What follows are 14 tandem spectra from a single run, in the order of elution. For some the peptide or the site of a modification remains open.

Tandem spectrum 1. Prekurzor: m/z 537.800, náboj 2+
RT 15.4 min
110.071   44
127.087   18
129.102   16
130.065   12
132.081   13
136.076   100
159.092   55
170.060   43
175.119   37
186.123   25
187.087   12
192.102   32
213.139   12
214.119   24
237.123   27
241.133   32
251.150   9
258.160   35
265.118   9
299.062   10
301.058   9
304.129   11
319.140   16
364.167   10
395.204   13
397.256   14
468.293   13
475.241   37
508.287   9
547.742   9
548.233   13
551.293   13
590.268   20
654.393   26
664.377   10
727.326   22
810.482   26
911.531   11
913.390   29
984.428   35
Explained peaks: {"110.071": "imm H", "129.102": "y1-H2O", "136.076": "imm Y", "237.123": "a2", "265.118": "b2", "304.129": "b3-H2O", "395.204": "internal-SVAH", "397.256": "y3", "468.293": "y4", "654.393": "y6", "810.482": "y8", "911.531": "y9"}
Leading candidate: YTGVSVAHIK (99%)
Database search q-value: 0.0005

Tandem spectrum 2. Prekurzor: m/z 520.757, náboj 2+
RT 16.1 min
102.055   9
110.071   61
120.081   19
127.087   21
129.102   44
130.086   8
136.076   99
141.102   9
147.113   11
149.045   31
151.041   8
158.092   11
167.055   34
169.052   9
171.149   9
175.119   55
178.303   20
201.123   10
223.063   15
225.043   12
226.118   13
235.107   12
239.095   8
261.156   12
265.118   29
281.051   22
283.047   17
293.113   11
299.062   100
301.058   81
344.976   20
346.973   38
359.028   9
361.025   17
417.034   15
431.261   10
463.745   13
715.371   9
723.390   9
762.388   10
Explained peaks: {"102.055": "imm E", "129.102": "y1-H2O", "130.086": "y1-NH3", "136.076": "imm Y", "147.113": "y1", "261.156": "y2", "265.118": "a2", "293.113": "b2", "431.261": "y4"}
Leading candidate: YEM(+15.99)AVGLNK (75%) / something else (25%)

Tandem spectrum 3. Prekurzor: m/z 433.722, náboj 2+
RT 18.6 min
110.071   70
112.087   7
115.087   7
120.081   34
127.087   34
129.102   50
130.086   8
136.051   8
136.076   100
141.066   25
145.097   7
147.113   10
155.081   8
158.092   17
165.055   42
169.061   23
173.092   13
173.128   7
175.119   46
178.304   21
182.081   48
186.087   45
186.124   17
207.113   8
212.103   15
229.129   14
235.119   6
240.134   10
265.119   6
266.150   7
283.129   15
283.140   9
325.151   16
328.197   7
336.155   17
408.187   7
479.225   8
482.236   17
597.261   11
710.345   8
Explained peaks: {"112.087": "imm R-NH3", "129.102": "a2", "136.076": "imm Y", "158.092": "y1-NH3", "175.119": "y1", "482.236": "y4", "597.261": "y5", "710.345": "y6"}
Leading candidate: GVLDSGYR (80%) / something else (20%)

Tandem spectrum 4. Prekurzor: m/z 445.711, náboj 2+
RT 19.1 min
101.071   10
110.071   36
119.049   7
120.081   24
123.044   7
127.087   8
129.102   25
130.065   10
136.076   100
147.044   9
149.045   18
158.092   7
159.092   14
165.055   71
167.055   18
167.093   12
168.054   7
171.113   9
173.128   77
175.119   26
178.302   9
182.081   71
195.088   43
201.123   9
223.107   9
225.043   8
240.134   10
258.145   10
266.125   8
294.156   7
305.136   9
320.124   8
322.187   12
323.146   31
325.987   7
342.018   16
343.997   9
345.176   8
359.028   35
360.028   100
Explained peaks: no assignments
Leading candidate: no confident match

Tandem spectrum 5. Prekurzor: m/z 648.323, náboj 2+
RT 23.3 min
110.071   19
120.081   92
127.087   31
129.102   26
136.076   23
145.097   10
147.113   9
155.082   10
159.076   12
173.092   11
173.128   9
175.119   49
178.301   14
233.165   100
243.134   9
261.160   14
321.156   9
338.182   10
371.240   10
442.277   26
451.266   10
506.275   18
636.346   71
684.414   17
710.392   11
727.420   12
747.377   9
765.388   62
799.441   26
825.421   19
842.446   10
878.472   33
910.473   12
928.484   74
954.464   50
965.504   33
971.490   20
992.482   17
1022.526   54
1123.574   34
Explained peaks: no assignments
Leading candidate: unassigned

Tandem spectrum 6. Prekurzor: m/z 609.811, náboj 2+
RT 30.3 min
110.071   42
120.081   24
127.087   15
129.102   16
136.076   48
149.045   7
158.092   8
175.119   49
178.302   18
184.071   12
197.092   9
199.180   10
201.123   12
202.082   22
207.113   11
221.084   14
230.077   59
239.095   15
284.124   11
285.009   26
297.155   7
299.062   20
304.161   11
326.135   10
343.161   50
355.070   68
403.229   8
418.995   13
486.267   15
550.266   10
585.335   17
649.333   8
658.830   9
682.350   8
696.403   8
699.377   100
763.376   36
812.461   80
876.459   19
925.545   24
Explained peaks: {"158.092": "y1-NH3", "175.119": "y1", "202.082": "a2", "230.077": "b2", "304.161": "y2", "326.135": "b3-NH3", "343.161": "b3", "403.229": "y3", "486.267": "y8-H2O++", "550.266": "y4", "585.335": "y5-CH4SO", "649.333": "y5", "699.377": "y6-CH4SO", "763.376": "y6", "812.461": "y7-CH4SO", "876.459": "y7", "925.545": "y8-CH4SO"}
Leading candidate: NDLINVM(+15.99)VER (99%)
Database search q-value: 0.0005

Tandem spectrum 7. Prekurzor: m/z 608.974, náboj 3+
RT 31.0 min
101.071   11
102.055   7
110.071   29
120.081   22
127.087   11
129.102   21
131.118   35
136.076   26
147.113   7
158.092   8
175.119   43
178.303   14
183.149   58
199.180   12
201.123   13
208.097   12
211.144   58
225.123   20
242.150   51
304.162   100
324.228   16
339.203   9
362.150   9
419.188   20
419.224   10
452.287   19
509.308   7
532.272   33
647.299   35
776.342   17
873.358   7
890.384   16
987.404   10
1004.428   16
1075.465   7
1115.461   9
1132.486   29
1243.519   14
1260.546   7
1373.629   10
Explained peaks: {"101.071": "imm Q", "102.055": "imm E", "158.092": "y1-NH3", "175.119": "y1", "183.149": "internal-PI-CO", "211.144": "internal-PI", "225.123": "b2-NH3", "242.150": "b2", "304.162": "y2", "324.228": "internal-PII", "339.203": "b3", "419.188": "y3", "452.287": "b4", "509.308": "internal-PIIQG", "532.272": "y4", "647.299": "y5", "776.342": "y6", "873.358": "y7-NH3", "890.384": "y7", "987.404": "y8-NH3", "1004.428": "y8", "1075.465": "y9", "1115.461": "y10-NH3", "1132.486": "y10", "1243.519": "y11-NH3", "1260.546": "y11", "1373.629": "y12"}
Leading candidate: LQPIIQGANNEDIDER (99%)
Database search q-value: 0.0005

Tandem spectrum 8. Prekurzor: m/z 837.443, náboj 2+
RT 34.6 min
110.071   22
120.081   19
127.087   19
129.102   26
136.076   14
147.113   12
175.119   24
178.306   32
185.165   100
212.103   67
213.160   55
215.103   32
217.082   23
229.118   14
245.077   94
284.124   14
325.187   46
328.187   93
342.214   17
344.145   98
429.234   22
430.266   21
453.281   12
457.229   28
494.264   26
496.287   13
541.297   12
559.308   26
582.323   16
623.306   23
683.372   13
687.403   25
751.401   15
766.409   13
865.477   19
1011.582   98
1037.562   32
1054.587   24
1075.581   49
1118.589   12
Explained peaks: no assignments
Leading candidate: unassigned

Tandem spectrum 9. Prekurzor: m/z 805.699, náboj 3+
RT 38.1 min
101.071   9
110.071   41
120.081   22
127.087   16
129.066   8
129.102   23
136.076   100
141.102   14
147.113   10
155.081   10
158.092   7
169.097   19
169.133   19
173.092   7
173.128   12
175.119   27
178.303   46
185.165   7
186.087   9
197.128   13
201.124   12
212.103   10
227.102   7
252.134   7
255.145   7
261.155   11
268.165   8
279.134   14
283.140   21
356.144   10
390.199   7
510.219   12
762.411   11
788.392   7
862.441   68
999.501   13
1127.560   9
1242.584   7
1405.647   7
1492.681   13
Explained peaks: {"101.071": "a2", "110.071": "imm H", "120.081": "imm F", "129.066": "b2", "136.076": "imm Y", "155.081": "internal-TA-H2O", "158.092": "y1-NH3", "173.092": "internal-TA", "173.128": "internal-SI-CO", "175.119": "y1", "201.124": "internal-SI", "212.103": "internal-PN", "862.441": "y7", "999.501": "y8", "1127.560": "y9", "1242.584": "y10", "1405.647": "y11", "1492.681": "y12"}
Leading candidate: AGSN(+0.98)GYTASISYDQHPNFESLR (90%)

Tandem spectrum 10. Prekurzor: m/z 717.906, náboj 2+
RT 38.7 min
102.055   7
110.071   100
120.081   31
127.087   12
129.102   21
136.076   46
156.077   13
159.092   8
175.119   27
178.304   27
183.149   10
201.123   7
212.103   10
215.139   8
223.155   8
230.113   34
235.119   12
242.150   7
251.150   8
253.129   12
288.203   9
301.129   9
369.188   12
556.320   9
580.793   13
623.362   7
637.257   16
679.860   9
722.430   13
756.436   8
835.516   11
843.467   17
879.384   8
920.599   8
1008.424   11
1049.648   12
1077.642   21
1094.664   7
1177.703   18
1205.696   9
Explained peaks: {"102.055": "imm E", "212.103": "y2-H2O", "230.113": "y2", "623.362": "b6", "722.430": "b7", "835.516": "b8", "1049.648": "a10", "1077.642": "b10", "1177.703": "a11", "1205.696": "b11"}
Leading candidate: RIPNAAVLLEQPN (90%)
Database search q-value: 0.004

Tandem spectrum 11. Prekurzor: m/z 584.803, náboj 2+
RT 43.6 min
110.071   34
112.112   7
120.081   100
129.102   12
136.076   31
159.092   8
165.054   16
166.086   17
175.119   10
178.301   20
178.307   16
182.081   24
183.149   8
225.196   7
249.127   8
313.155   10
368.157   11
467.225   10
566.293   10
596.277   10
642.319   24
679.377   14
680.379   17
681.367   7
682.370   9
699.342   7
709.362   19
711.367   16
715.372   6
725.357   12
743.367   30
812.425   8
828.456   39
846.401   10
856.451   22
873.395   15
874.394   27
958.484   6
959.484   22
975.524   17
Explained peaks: {"120.081": "imm F", "166.086": "y1", "313.155": "y2", "642.319": "b6", "715.372": "a7", "725.357": "b7-H2O", "743.367": "b7", "828.456": "a8", "856.451": "b8"}
Leading candidate: AAVREDTLFF (75%) / something else (25%)

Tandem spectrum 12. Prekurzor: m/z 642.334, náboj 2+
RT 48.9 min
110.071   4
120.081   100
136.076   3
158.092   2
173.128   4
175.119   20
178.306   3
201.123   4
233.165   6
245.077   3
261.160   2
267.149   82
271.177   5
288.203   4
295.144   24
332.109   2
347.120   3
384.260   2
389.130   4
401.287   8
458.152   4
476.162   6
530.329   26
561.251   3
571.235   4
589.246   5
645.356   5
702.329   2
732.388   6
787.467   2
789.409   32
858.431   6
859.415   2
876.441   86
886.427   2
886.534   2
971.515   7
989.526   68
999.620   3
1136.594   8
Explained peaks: {"120.081": "imm F", "158.092": "y1-NH3", "173.128": "internal-LS-CO", "175.119": "y1", "201.123": "internal-LS", "233.165": "internal-FL-CO", "245.077": "internal-DE", "261.160": "internal-FL", "267.149": "a2", "271.177": "y2-NH3", "288.203": "y2", "295.144": "b2", "332.109": "internal-SDE", "347.120": "internal-SGSD", "384.260": "y3-NH3", "389.130": "internal-GSDE", "401.287": "y3", "530.329": "y4", "645.356": "y5", "732.388": "y6", "789.409": "y7", "858.431": "y8-H2O", "859.415": "y8-NH3", "876.441": "y8", "971.515": "y9-H2O", "989.526": "y9", "1136.594": "y10"}
Leading candidate: FFLSGSDEILR (99%)
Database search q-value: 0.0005

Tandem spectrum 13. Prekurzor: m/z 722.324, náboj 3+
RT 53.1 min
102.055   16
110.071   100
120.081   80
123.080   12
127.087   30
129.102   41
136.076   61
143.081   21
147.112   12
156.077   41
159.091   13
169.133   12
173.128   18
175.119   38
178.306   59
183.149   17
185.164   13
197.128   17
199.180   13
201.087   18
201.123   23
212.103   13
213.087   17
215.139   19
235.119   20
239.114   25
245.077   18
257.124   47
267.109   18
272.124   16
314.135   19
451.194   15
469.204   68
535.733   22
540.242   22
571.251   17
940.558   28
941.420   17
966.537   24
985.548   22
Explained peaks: {"102.055": "imm E", "110.071": "imm H", "120.081": "imm F", "143.081": "b2", "156.077": "y1", "201.087": "internal-EA", "213.087": "internal-PD", "239.114": "y2-H2O", "245.077": "internal-DE", "257.124": "y2", "272.124": "internal-EAA", "314.135": "internal-PDT", "451.194": "y4-H2O", "469.204": "y4", "535.733": "b9++", "540.242": "y5", "571.251": "b10++", "941.420": "b8"}
Leading candidate: AAFK(+43.01)M(+15.99)AFDEAAAAAEAAPDTH (20%) / (+43.01)-AAFKM(+15.99)AFDEAAAAAEAAPDTH (15%) / something else (65%)
The peaks do not settle the modification site.

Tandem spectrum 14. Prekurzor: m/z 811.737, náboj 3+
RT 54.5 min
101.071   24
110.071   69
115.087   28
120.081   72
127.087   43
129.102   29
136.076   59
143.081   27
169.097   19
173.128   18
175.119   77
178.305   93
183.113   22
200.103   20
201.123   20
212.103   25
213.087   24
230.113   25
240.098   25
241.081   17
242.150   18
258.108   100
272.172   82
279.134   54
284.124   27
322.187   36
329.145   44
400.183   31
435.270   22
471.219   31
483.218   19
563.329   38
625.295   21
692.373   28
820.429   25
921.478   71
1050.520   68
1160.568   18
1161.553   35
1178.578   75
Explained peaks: no assignments
Leading candidate: no confident match

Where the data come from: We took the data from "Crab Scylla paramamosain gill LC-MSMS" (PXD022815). The sample analysed here came from Scylla paramamosain. Label-free proteomics of mud crab gills to study responses to low (5 ppt) and high (33 ppt) salinity compared with 25 ppt control, after 6 hours and 10 days of exposure. Three individuals per group were sampled. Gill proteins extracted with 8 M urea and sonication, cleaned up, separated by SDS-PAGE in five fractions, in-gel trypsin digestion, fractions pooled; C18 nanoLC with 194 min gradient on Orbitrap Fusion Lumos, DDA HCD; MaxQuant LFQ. Enzyme: trypsin. MS instrument: Orbitrap Fusion Lumos | fragmentation: HCD.